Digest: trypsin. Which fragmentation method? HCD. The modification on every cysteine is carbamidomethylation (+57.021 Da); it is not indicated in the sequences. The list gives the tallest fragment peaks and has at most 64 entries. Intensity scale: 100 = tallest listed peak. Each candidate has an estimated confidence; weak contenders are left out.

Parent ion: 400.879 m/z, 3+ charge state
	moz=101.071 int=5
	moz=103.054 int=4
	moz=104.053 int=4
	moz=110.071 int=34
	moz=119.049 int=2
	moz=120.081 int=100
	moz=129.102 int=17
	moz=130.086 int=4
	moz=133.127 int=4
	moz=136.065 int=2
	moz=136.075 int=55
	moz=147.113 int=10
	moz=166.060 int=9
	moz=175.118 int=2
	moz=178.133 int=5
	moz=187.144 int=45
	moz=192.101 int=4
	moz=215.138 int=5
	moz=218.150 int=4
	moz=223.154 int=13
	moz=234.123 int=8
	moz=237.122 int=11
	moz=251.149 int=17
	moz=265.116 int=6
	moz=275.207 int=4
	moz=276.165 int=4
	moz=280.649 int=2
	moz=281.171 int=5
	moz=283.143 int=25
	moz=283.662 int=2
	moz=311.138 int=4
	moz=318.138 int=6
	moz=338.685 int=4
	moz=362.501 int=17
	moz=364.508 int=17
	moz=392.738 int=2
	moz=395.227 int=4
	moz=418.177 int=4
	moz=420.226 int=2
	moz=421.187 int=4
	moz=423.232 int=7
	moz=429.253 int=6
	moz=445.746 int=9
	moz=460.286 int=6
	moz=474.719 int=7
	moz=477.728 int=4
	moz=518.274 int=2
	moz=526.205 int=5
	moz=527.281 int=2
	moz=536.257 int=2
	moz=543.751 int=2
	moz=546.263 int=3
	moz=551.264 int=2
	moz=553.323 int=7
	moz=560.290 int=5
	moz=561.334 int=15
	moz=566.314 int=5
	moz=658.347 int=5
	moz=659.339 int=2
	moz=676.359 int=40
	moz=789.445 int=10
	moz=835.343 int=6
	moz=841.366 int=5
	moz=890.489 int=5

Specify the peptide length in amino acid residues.
Residues: 10.

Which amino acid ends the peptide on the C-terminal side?
K = lysine.

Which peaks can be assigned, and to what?
y1 +K at 147.113, y2 +K at 275.207, y4 +GQ at 460.286, y5 +T at 561.334, y5++ at 281.171, y6 +D at 676.359, y6++ at 338.685, y7 +I at 789.445, y7++ at 395.227, y8 +T at 890.489, y8++ at 445.746, y9++ +Y at 527.281, b2 +FY at 311.138, y1-H2O at 129.102, y1-NH3 at 130.086, y6-H2O at 658.347, y6-NH3 at 659.339, y9-H2O++ at 518.274, a2 at 283.143, TI-CO internal at 187.144, TI internal at 215.138, YT-CO internal at 237.122, YT internal at 265.116, Q immonium at 101.071, F immonium at 120.081, Y immonium at 136.075

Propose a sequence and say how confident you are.
FYTIDTGQKK
Assignment confidence: 99%

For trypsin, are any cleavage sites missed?
Missed sites: 1, after K9.